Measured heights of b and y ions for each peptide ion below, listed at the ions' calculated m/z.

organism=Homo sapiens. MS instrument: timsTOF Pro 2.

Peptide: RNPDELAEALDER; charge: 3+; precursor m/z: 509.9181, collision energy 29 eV
304.162:60 = y2
419.188:13 = y3
483.231:100 = b4
603.310:61 = y5
612.274:98 = b5
725.358:59 = b6
732.352:30 = y6
796.395:76 = b7
803.389:25 = y7

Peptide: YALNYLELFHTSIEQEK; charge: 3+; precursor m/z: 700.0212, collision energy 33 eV
235.108:100 = b2
276.155:41 = y2
348.192:23 = b3
404.214:31 = y3
417.714:96 = y7²⁺
462.235:48 = b4
486.243:63 = y8²⁺
533.257:25 = y4
559.777:37 = y9²⁺
616.320:62 = y10²⁺
625.298:11 = b5
680.841:44 = y11²⁺
733.373:55 = y6
737.383:42 = y12²⁺
738.382:51 = b6
818.914:62 = y13²⁺
834.420:12 = y7
847.925:22 = b14²⁺
867.425:47 = b7
875.936:20 = y14²⁺
932.478:60 = y15²⁺
967.997:78 = y16²⁺
971.479:20 = y8
1118.548:11 = y9
1231.632:32 = y10

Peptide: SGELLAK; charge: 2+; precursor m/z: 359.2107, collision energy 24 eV
218.150:82 = y2
274.103:100 = b3
331.234:76 = y3
444.318:78 = y4
573.361:88 = y5
630.382:73 = y6

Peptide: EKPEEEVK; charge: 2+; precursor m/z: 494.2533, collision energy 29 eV
246.181:27 = y2
258.145:24 = b2
375.224:28 = y3
504.266:28 = y4
613.283:12 = b5
633.309:41 = y5
730.362:100 = y6
742.325:11 = b6
841.394:6 = b7